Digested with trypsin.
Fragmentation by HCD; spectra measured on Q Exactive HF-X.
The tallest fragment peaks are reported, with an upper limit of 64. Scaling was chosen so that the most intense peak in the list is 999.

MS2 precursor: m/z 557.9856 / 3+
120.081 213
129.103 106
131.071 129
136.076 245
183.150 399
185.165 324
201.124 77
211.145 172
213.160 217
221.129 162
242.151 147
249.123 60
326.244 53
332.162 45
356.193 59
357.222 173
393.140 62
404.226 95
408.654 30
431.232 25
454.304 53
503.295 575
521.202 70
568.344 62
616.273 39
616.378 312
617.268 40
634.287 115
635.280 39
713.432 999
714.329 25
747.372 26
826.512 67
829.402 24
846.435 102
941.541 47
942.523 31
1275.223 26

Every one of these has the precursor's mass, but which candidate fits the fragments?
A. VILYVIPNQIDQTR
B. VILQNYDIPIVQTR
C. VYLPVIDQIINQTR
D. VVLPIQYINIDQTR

Candidate B. Ion types: b and y; matched: 3 for A, 12 for B, 1 for C and 1 for D.

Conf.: firm, 99%
Peak labels: 136.076 = imm(Y); 183.150 = int IP-CO; 185.165 = a2; 211.145 = int IP; 213.160 = b2; 242.151 = int LQ; 326.244 = b3; 356.193 = int LQN; 357.222 = y6^2; 393.140 = int NYD; 404.226 = y3; 454.304 = b4; 503.295 = y4; 521.202 = int QNYD; 568.344 = b5; 616.378 = y5; 713.432 = y6; 826.512 = y7; 846.435 = b7; 941.541 = y8